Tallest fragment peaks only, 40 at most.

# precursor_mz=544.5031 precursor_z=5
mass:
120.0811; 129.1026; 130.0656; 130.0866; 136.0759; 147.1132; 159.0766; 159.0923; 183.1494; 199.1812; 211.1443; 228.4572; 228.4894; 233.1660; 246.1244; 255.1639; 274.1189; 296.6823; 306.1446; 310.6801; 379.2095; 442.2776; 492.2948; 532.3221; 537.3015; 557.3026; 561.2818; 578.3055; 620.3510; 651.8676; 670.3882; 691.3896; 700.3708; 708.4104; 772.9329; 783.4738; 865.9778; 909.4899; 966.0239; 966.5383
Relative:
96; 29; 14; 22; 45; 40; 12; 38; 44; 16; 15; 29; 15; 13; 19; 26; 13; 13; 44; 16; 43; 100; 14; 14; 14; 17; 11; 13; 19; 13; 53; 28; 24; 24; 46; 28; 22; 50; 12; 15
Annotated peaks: 147.1132 is y1 +K | 537.3015 is y5 | 700.3708 is y6 +Y | 651.8676 is y11^2+ | 708.4104 is y12^2+ +L | 772.9329 is y13^2+ +E | 865.9778 is y14^2+ +W | 909.4899 is y15^2+ +S | 966.0239 is y16^2+ +L | 379.2095 is b3 +LQH | 492.2948 is b4 +I | 620.3510 is b5 +Q | 310.6801 is b5^2+ | 691.3896 is b6 +A | 129.1026 is y1-H2O | 130.0866 is y1-NH3 | 183.1494 is PL-CO internal | 211.1443 is PL internal | 246.1244 is SW-CO internal | 274.1189 is SW internal | 136.0759 is Imm-Y | 159.0923 is Imm-W
Peptide: LQHIQAPLSWELVRPHIYGYAVK
Match confidence: 99%
Other possibilities: n/a
Modified residues: none
Chemical formula: C129H196N34O31
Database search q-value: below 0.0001
Organism: Homo sapiens
Measured neutral mass: 2717.479 Da
Stretches of unproven order: L1-H3, V13-I17, G19-V22

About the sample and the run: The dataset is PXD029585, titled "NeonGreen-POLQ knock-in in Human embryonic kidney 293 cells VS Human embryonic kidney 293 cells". Material from Homo sapiens was analysed. Pull-down of endogenously NeonGreen-tagged DNA polymerase theta (Polθ) from nuclear extracts of HEK-293T knock-in cells to identify its binding partners, compared with the same beads incubated in extracts of untagged parental HEK cells. The study addresses how Polθ repairs DNA double-strand breaks in mitosis and interacts with homologous recombination proteins; three independent experiments were analysed. Sample details: strain: HEK-293T; material: nuclear extract; extract: mNeonGreen-Trap immunoprecipitation. The peptides result from digestion with trypsin. Spectra from Orbitrap Exploris 480, fragmentation method HCD.